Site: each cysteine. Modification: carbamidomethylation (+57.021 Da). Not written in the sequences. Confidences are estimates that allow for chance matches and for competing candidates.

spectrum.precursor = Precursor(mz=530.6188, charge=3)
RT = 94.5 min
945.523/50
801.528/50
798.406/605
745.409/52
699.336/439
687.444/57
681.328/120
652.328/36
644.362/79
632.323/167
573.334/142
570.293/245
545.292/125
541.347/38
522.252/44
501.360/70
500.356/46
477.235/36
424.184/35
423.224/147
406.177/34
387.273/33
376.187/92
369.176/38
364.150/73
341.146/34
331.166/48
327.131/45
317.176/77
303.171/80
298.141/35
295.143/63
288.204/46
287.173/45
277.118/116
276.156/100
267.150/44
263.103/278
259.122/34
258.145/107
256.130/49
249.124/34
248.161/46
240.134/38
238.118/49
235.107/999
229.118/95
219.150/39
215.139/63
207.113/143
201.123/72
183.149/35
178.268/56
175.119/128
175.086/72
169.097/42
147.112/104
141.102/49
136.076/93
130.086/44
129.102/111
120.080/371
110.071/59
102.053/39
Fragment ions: y1 +K = 147.11, y2 +T = 248.16, y5 +PAE = 545.29, y6 +S = 632.32, y7 +L = 745.41, y9 +SL = 945.52, b2 +SF = 235.11, b3 +E = 364.15, b4 +I = 477.24, y1-H2O = 129.10, y1-NH3 = 130.09, a2 = 207.11, internal PAS-H2O = 238.12, internal PAS = 256.13, internal PAE = 298.14, imm. E = 102.05, imm. F = 120.08
Rank 1: SFEIPASLLSPAETK
Posterior probability: 99%
Elemental formula: C72H116N16O24 | Calculated monoisotopic mass: 1588.8348 Da | Precursor error: -0.2 ppm | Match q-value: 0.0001 | Neutral mass: 1588.835 Da | Residues the ladder does not order: S1-F2, P5-A6, S7-L8, P11-E13
Apparently also in the isolation window: DFVEFFEK, charge 2, m/z 530.75; its peaks: b2 = 263.10, y2 = 276.16, y3 = 423.22, y4 = 570.29, y5 = 699.34, y6 = 798.41

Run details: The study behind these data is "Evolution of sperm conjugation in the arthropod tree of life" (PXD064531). Conditions of this sample: organism: Cuerna striata; material: spermatostyles (pooled from several males); extract: SDS-PAGE gel slice, in-gel tryptic digest; fraction: gel slice 2. Enzyme used for proteolysis: trypsin. For these measurements the instrument was Orbitrap Fusion Lumos.